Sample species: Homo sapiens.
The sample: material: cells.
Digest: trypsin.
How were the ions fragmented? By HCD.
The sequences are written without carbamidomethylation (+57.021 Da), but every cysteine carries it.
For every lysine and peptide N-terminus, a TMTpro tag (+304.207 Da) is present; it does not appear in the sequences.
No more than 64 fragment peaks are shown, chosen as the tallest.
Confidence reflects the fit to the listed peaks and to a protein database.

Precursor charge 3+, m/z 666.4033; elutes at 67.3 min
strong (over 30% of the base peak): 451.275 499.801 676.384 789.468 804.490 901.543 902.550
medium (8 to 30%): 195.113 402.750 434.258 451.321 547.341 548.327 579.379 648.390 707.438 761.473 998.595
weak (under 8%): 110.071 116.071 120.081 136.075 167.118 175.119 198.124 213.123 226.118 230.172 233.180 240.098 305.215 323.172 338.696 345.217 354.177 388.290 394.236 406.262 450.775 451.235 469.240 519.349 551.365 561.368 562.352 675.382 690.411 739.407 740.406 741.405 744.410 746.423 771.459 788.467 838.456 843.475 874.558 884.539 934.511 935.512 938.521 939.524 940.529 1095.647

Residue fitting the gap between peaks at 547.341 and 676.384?
The interval measures 129.043 and matches glutamate (E), residue mass 129.043.

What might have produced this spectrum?
* ELELLPPPPQQK	99%

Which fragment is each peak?
internal PP-CO (167.12); internal PP (195.11); internal PQ-CO (198.12); internal PQ (226.12); whole tag (305.22); internal PPQ (323.17); internal PQQ (354.18); y4-NH3++ (394.24); y4++ (402.75); a1 (406.26); b1 (434.26); y5++ (451.28); y1 (451.32); y6++ (499.80); a2 (519.35); b2 (547.34); y7++ (548.33); y2-H2O (561.37); y2-NH3 (562.35); y2 (579.38); a3 (648.39); b3 (676.38); y3-NH3 (690.41); y3 (707.44); a4 (761.47); b4-H2O (771.46); b4 (789.47); y4 (804.49); a5 (874.56); b5-H2O (884.54); y5 (901.54); b5 (902.55); y6 (998.60); y7 (1095.65)

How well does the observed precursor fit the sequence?
The mass error is +1.3 ppm, as the calculated m/z is 666.4024.